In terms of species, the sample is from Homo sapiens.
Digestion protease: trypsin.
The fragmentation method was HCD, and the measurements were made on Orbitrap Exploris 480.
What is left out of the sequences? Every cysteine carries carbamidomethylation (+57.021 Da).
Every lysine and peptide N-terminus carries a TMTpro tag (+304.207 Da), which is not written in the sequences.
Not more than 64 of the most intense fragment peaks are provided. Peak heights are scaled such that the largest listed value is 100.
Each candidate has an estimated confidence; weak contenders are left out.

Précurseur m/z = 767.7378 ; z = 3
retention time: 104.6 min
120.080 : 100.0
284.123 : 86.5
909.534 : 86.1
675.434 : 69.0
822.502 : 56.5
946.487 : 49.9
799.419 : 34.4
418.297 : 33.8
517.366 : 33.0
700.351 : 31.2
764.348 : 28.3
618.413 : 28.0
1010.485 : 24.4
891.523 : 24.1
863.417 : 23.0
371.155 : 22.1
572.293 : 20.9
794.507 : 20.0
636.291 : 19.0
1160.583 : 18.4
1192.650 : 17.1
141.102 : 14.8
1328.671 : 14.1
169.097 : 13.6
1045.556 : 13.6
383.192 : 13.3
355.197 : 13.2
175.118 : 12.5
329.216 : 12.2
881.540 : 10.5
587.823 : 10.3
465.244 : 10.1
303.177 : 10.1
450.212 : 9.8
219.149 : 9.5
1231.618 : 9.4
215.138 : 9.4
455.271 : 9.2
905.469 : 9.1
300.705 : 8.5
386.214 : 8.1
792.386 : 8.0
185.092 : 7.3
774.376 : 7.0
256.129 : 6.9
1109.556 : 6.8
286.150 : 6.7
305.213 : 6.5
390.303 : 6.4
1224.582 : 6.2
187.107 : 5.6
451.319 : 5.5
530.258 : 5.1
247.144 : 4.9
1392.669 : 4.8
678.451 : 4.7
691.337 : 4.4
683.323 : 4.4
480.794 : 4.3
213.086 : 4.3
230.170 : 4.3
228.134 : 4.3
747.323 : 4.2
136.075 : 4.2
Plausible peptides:
1. LVTGFSPADVFVQWM(ox)QR (prob. 98%)
Mods: oxidation on M15 | Chemical formula: C100[13C]7H162N24[15N]2O28S | Calculated mass: 2300.1948 Da | Bonds covered: 15 of 16 | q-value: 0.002 | Order not shown by the fragments: P7-A8
Peak annotations: imm(F) (120.08); internal-PA-28 (141.10); internal-PA (169.10); y1 (175.12); internal-SP (185.09); internal-VF-28 (219.15); internal-VQ (228.13); internal-VF (247.14); internal-SPA (256.13); internal-PAD (284.12); y2-17 (286.15); y2 (303.18); intact tag (305.21); internal-SPAD (371.16); internal-PADV (383.19); y3-64 (386.21); a1 (390.30); b1 (418.30); y3 (450.21); b2 (517.37); internal-PADVF (530.26); y4-64 (572.29); b3 (618.41); y4 (636.29); b4 (675.43); y5-64 (700.35); y5-17 (747.32); y5 (764.35); a5 (794.51); y6-64 (799.42); b5 (822.50); y6 (863.42); a6 (881.54); b6-18 (891.52); b6 (909.53); y7-64 (946.49); y7 (1010.49); y8-64 (1045.56); y8 (1109.56); y9-64 (1160.58); b9 (1192.65); y9 (1224.58); y10-64 (1231.62); y11-64 (1328.67); y11 (1392.67)